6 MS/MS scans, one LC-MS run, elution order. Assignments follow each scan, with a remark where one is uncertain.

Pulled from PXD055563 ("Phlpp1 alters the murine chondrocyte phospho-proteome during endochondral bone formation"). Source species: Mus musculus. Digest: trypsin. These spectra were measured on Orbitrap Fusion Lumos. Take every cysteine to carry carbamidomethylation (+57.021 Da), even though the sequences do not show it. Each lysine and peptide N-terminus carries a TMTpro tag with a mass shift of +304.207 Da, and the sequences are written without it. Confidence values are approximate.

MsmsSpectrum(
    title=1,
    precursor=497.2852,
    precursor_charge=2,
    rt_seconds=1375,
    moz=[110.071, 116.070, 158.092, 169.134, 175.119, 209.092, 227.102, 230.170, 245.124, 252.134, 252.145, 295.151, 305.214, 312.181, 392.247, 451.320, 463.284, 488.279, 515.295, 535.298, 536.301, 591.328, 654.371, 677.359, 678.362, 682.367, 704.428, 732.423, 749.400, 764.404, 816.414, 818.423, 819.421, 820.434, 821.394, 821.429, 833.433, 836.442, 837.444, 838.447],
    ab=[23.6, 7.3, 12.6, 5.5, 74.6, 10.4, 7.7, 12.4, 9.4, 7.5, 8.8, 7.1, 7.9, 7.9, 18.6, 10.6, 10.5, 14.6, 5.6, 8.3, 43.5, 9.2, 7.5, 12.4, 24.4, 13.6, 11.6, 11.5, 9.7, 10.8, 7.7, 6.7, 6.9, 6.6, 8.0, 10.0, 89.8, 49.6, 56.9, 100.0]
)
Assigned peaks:
y1: 175.12
b3: 536.30
b1: 392.25
precursor-H2O++: 488.28
y1-NH3: 158.09
a5: 704.43
b5: 732.42
y2-NH3: 245.12
tag ion: 305.21
y5: 515.30
Putative peptide: SSGPVSR
Reliability: 85%
Next best: something else (15%)
Mods: only the fixed ones; Precursor mass error: -1.7 ppm; Observed mass: 992.556 Da

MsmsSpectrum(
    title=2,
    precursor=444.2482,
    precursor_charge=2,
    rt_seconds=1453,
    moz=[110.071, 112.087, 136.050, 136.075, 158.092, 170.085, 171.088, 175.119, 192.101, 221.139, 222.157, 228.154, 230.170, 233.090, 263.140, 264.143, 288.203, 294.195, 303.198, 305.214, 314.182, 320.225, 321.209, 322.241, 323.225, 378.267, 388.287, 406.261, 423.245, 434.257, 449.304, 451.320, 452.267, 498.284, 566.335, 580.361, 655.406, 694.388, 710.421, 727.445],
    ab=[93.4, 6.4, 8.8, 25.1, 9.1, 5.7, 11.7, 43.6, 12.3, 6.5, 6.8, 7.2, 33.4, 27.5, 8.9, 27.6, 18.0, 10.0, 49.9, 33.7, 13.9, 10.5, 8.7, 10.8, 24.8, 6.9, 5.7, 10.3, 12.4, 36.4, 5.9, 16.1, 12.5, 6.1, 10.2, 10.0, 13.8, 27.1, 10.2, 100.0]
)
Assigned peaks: no assignments
Putative peptide: unassigned
Observed mass: 886.482 Da

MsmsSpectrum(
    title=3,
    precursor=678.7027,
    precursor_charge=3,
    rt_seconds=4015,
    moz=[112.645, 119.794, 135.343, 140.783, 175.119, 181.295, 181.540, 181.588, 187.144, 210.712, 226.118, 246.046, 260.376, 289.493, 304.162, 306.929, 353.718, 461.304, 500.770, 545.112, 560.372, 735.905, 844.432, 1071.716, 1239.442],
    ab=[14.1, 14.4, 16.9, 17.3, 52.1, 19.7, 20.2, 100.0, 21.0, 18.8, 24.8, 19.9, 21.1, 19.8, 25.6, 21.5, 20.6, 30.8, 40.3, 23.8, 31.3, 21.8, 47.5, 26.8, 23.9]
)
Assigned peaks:
y1: 175.12
y7: 844.43
y8++: 500.77
y2: 304.16
y3++: 226.12
Putative peptide: EASTLIDRPAPQFER
Reliability: 85%
Next best: something else (15%)
Mods: only the fixed ones; Precursor mass error: -0.2 ppm; Observed mass: 2033.086 Da

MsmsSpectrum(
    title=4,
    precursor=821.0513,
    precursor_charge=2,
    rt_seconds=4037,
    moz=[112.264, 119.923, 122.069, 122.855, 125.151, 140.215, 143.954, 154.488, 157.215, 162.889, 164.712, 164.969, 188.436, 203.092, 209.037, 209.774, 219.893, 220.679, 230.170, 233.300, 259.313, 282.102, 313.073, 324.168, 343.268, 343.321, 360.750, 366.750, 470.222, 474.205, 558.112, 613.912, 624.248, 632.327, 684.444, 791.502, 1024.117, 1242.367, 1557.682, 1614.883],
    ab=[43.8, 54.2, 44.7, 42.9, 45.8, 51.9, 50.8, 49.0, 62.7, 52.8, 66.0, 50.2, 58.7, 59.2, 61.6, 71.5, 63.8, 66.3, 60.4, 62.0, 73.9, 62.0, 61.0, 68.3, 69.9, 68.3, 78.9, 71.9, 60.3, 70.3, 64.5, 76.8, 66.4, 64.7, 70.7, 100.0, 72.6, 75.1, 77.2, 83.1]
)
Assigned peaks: no assignments
Putative peptide: no confident match
Observed mass: 1640.088 Da

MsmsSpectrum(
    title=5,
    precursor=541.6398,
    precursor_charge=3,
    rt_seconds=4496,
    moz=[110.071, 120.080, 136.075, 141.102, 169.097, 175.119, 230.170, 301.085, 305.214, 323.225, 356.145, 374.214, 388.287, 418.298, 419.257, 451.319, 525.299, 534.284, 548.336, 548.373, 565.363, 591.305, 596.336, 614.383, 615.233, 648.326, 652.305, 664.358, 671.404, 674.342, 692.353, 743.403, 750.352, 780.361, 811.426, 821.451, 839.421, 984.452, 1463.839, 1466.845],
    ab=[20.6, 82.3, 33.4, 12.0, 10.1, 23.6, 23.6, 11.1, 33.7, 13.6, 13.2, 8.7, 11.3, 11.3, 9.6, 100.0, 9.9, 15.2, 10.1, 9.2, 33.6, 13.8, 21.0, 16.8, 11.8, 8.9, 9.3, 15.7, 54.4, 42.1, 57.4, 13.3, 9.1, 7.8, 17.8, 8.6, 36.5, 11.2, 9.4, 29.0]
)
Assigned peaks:
y1: 451.32
imm. F: 120.08
b4: 692.35
y3: 671.40
b4-H2O: 674.34
b5: 839.42
tag ion: 305.21
imm. Y: 136.08
a5: 811.43
y2: 614.38
a4: 664.36
b2: 534.28
b3: 591.31
b1: 419.26
Putative peptide: NDGTFIGYK
Reliability: 99%
Next best: none close
Mods: only the fixed ones; Precursor mass error: +0.9 ppm; Observed mass: 1621.898 Da

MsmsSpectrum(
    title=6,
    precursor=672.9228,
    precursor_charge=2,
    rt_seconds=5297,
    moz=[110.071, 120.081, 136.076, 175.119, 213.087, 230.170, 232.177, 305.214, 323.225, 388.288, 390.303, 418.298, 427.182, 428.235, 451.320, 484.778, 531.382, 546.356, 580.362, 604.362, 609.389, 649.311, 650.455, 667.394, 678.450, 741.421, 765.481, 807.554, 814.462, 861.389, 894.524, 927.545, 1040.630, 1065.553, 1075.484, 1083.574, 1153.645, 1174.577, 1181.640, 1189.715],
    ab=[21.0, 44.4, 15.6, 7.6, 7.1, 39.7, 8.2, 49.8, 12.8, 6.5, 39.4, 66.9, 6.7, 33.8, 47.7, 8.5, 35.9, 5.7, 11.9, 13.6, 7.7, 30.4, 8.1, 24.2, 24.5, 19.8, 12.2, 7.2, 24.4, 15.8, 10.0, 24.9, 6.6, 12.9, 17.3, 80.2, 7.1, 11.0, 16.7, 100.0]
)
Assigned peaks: no assignments
Putative peptide: unassigned
Observed mass: 1343.831 Da